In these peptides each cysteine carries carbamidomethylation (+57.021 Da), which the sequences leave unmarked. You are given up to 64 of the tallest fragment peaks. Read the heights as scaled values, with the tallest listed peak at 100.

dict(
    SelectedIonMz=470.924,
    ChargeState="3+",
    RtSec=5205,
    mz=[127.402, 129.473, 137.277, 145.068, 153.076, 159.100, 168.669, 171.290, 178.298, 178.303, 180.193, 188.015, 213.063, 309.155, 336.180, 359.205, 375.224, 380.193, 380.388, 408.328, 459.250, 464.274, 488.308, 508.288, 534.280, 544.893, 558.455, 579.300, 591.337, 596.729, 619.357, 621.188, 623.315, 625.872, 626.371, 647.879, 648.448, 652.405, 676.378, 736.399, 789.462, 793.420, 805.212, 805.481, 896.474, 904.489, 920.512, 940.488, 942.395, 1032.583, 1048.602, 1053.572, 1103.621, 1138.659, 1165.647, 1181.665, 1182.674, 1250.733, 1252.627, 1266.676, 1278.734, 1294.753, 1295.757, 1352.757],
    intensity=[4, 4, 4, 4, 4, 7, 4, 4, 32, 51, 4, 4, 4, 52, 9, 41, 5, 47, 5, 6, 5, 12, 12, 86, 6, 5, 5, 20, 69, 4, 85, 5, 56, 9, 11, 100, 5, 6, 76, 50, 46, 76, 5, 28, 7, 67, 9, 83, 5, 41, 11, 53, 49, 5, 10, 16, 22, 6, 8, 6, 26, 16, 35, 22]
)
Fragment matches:
y3	375.22
y4	488.31
y7	805.48
y8	920.51
y9	1048.60
z3	359.21
z5	619.36
z6	676.38
z7	789.46
z8	904.49
z9	1032.58
z10	1103.62
z11	1266.68
c2	309.16
c3	380.19
c4	508.29
c5	623.32
c6	736.40
c7	793.42
c8	940.49
c9	1053.57
c10	1181.67
c10²⁺	591.34
c11	1294.75
c11²⁺	647.88
c10 iso1	1182.67
Sequence: QYAKDIGFIKLD [0.99]
Chemical formula: C66H103N15O19; Calculated mass: 1409.7555 Da; Matched intensity: 76%; Backbone bonds with an ion: 11 of 11; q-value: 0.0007; Taxon: Homo sapiens; Observed mass: 1409.750 Da; Order taken from the database: none

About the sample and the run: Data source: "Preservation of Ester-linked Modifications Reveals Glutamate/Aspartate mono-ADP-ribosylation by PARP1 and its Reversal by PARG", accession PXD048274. Sample: Homo sapiens. Conditions of this sample: strain: U2OS; material: cells; genotype: HPF1 knockout; treatment: hydrogen peroxide; dose: 2 mM; time: 10 min; extract: whole cell lysate, mono-ADP-ribose peptide enrichment. Cleaved with trypsin. Instrument = Orbitrap Fusion Lumos; fragmentation = ETD.